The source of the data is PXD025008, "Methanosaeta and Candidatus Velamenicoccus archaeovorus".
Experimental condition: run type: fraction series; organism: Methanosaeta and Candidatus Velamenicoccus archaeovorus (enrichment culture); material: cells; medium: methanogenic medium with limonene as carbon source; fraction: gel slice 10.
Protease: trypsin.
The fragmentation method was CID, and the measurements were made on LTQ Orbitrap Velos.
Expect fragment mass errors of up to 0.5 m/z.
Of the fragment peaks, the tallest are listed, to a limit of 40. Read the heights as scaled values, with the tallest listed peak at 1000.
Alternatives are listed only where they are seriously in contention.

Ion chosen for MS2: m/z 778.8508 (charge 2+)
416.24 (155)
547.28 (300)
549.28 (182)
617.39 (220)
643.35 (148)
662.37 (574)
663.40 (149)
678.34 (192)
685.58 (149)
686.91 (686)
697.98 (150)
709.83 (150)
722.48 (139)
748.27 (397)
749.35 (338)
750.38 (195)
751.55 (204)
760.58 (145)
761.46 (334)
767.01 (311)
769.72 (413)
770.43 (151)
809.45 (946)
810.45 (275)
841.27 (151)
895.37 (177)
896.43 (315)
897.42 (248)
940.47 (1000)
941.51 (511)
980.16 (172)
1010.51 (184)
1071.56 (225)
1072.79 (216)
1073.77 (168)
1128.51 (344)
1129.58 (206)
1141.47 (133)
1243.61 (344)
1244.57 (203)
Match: LAEDGMMFDMLQR
Match probability: 99%
Lower-ranked matches: -
PTMs: none; Molecular formula: C65H105N17O21S3; Cleavages seen: 10 of 12; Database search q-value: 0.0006; Precursor neutral mass: 1555.687 Da; Residues the ladder does not order: L11-R13
Peak identities:
416.24 (155) (y3)
547.28 (300) (y4)
549.28 (182) (unassigned)
617.39 (220) (b6)
643.35 (148) (unassigned)
662.37 (574) (y5)
663.40 (149) (y5 13C)
678.34 (192) (unassigned)
685.58 (149) (unassigned)
686.91 (686) (y11++)
697.98 (150) (unassigned)
709.83 (150) (unassigned)
722.48 (139) (y12++)
748.27 (397) (b7)
749.35 (338) (unassigned)
750.38 (195) (unassigned)
751.55 (204) (unassigned)
760.58 (145) (unassigned)
761.46 (334) (unassigned)
767.01 (311) (unassigned)
769.72 (413) (p-H2O++)
770.43 (151) (unassigned)
809.45 (946) (y6)
810.45 (275) (y6 13C)
841.27 (151) (unassigned)
895.37 (177) (b8)
896.43 (315) (unassigned)
897.42 (248) (unassigned)
940.47 (1000) (y7)
941.51 (511) (y7 13C)
980.16 (172) (unassigned)
1010.51 (184) (b9)
1071.56 (225) (y8)
1072.79 (216) (unassigned)
1073.77 (168) (unassigned)
1128.51 (344) (y9)
1129.58 (206) (y9 13C)
1141.47 (133) (b10)
1243.61 (344) (y10)
1244.57 (203) (y10 13C)